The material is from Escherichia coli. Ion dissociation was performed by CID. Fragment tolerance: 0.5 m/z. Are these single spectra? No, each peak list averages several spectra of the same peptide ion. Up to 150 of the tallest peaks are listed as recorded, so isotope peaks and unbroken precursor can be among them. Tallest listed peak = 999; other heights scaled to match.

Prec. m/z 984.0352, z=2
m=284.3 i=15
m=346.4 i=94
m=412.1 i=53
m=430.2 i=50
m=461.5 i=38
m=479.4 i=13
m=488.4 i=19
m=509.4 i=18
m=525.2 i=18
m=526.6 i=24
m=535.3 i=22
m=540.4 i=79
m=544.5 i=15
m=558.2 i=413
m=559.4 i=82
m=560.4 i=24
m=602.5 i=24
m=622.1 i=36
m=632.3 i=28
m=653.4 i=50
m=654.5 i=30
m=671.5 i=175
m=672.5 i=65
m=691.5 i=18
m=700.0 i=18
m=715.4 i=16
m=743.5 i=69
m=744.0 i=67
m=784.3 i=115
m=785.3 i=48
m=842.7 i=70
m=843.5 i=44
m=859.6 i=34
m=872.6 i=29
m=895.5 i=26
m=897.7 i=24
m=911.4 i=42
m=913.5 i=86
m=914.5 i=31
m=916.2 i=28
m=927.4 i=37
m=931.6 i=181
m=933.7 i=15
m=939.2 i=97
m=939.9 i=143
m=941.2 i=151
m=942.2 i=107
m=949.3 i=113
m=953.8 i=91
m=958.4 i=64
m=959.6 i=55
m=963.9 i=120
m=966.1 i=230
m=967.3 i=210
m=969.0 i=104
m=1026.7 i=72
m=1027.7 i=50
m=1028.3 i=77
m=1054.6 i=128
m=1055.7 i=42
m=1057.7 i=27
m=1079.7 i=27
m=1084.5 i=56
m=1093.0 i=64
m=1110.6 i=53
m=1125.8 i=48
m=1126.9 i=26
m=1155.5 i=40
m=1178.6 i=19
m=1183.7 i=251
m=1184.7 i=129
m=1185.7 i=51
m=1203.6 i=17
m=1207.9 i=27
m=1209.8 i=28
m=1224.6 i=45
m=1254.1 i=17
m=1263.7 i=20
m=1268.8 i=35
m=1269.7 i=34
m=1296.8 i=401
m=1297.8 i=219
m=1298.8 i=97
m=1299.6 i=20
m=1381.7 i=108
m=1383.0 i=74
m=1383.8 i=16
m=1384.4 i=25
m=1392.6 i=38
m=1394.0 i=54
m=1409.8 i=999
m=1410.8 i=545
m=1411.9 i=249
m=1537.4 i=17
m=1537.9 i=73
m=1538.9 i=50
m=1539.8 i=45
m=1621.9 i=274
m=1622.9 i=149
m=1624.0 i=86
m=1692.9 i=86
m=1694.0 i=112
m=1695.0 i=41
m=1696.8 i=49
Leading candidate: LC[Carbamidomethyl]RPSEVVLEILPDAQK
ID confidence: 0.99
PTMs: carbamidomethylation on C2 | Chemical formula: C86H147N23O27S | Calculated mass: 1966.0557 Da | Cleavages seen: 10 of 16 | Order not fixed by the main ion series: L1-C2, P4-E6, V8-L9, P13-D14, Q16-K17
Peak identities:
346.4,y3
412.1,b3-H2O
430.2,b3
540.4,y5-H2O
558.2,y5
653.4,y6-H2O
671.5,y6
672.5,y6 isotope
743.5,b6
784.3,y7
785.3,y7 isotope
895.5,y8-H2O
913.5,y8
914.5,y8 isotope
1054.6,b9
1055.7,b9 isotope
1125.8,y10
1126.9,y10 isotope
1183.7,b10
1184.7,b10 isotope
1268.8,a11
1296.8,b11
1297.8,b11 isotope
1409.8,b12
1410.8,b12 isotope
1537.9,y14
1538.9,y14 isotope
1621.9,b14
1622.9,b14 isotope
1692.9,b15
1694.0,y15
1695.0,y15 isotope